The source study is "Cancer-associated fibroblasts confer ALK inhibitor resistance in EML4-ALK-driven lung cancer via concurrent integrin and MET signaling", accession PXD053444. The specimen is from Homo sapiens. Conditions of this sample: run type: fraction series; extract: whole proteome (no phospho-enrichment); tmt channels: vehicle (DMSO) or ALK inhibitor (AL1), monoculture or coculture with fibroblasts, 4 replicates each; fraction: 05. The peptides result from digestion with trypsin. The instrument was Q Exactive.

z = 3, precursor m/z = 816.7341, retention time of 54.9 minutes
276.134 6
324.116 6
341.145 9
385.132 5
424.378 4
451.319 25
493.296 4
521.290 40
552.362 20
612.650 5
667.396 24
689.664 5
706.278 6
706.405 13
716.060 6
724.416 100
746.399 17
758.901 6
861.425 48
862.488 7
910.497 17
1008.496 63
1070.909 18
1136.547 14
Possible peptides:
#1 [TMTpro]-SEPQDFQEADSWGDTK[TMTpro] (0.99)
Chemical formula: C94[13C]14H160N22[15N]4O38 | Precursor mass error: +2.7 ppm | Backbone bonds with an ion: 10 of 15 | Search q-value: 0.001 | From protein: Microtubule-associated protein 1A (MAP1A, P78559) | Organism: Homo sapiens | Stretches of unproven order: S1-E2, P3-Q4, E8-S11
Assignments: 276.134 int. FQ, 341.145 int. PQD, 451.319 y1, 493.296 a2, 521.290 b2, 552.362 y2, 667.396 y3, 706.405 y4-H2O, 724.416 y4, 746.399 b4, 861.425 b5, 910.497 y5, 1008.496 b6, 1136.547 b7